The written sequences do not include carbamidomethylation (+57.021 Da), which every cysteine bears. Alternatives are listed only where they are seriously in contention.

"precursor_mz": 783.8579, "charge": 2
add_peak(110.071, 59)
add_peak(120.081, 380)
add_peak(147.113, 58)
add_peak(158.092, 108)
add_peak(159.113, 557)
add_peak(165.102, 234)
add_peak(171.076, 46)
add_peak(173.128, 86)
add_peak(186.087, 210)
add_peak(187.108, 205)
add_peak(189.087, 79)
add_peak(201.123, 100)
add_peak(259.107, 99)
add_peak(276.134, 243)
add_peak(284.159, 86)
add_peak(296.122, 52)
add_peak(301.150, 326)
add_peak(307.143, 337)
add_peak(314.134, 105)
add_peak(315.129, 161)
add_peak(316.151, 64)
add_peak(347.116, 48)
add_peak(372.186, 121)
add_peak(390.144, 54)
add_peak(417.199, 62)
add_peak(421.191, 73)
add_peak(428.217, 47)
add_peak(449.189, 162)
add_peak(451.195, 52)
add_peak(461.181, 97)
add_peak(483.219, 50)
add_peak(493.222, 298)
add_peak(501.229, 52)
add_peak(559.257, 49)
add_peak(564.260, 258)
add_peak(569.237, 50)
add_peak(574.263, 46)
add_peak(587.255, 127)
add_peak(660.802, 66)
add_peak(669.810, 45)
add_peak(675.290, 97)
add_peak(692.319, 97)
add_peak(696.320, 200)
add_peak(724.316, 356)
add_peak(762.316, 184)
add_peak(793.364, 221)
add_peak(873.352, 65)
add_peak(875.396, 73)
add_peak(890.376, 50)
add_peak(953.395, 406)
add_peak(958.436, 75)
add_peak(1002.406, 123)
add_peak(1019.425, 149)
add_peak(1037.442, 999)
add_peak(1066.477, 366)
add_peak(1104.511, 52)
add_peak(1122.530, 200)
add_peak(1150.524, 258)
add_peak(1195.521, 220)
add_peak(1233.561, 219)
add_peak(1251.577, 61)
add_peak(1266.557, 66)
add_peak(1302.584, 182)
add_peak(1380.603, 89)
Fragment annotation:
- y1 +K, 147.113
- y2 +C, 307.143
- y3 +W, 493.222
- y4 +A, 564.260
- y5 +Q, 692.319
- y6 +T, 793.364
- y7 +C, 953.395
- y8 +L, 1066.477
- y9 +E, 1195.521
- y10 +A, 1266.557
- y11 +N, 1380.603
- b2 +SV, 187.108
- b3 +N, 301.150
- b4 +A, 372.186
- b5 +E, 501.229
- b8 +LCT, 875.396
- y5-17, 675.290
- b5-18, 483.219
- a2, 159.113
- internal NAE, 315.129
- internal CTQ, 390.144
- internal NAEL, 428.217
- internal CTQA, 461.181
Interpretation: SVNAELCTQAWCK (prob. 99%)
PTMs: only the fixed ones
Formula: C65H103N19O22S2
Explained intensity: 42%
Cleavages seen: 11 of 12
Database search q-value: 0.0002

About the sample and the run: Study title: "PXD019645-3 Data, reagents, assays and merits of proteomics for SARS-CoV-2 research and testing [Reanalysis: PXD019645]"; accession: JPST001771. Sample details: material: cells. Proteins were cut into peptides with trypsin. Tandem mass spectra were obtained on Orbitrap Fusion Lumos.